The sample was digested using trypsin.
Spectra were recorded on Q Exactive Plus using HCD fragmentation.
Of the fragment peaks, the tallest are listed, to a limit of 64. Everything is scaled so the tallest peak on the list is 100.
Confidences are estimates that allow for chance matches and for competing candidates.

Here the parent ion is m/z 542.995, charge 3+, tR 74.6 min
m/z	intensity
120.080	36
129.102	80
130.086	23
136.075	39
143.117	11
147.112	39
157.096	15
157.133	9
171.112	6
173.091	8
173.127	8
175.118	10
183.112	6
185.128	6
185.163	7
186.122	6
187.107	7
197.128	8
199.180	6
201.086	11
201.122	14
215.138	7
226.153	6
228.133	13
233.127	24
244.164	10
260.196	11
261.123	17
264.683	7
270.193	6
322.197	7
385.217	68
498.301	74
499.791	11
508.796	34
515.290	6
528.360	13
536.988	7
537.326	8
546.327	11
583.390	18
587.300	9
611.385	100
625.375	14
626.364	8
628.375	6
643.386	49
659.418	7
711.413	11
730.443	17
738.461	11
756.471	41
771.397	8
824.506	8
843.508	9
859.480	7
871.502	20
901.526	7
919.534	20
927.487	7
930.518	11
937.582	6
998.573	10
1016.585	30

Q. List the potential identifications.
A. RLDLLPYLDRKPK
Probability correct: 99%

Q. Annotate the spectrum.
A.
129.102: y1-H2O+
130.086: y1-NH3+
136.075: imm(Y)
147.112: y1+
226.153: y2-H2O+
233.127: internal PY-CO
244.164: y2+
261.123: internal PY
264.683: y4++
270.193: b2+
322.197: y5++
385.217: b3+
498.301: b4+
499.791: y8-H2O++
508.796: y8++
528.360: y4+
536.988: precursor-H2O+++
537.326: precursor-H2O+++ M+1
583.390: a5+
611.385: b5+
625.375: y5-H2O+
626.364: y5-NH3+
643.386: y5+
738.461: y6-H2O+
756.471: y6+
843.508: a7+
871.502: b7+
901.526: y7-H2O+
919.534: y7+
998.573: y8-H2O+
1016.585: y8+
Probably co-isolated: GVAEAIINATK/2 at m/z 543.81, with b2+ 157.096, b3+ 228.133, y5+ 546.327, y7+ 730.443, y8+ 859.480, y9+ 930.518